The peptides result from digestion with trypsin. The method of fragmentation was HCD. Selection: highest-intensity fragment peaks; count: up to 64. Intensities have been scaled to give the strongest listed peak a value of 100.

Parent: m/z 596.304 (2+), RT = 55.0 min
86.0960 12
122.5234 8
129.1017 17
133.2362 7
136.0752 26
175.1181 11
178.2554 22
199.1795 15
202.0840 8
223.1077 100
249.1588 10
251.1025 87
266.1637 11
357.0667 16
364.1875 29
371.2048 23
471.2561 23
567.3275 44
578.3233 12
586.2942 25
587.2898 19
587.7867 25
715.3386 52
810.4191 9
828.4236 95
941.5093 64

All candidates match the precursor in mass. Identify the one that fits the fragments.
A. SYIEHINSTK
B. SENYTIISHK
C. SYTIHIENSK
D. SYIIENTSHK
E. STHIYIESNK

Result: D, SYIIENTSHK.

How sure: very strong
Ions assigned: 86.0960 = immonium L/I, 129.1017 = y1-H2O+, 136.0752 = immonium Y, 223.1077 = a2+, 251.1025 = b2+, 266.1637 = y2-H2O+, 364.1875 = b3+, 371.2048 = y3+, 471.2561 = y8++, 586.2942 = y5+, 587.7867 = parent-NH3++, 715.3386 = y6+, 810.4191 = y7-H2O+, 828.4236 = y7+, 941.5093 = y8+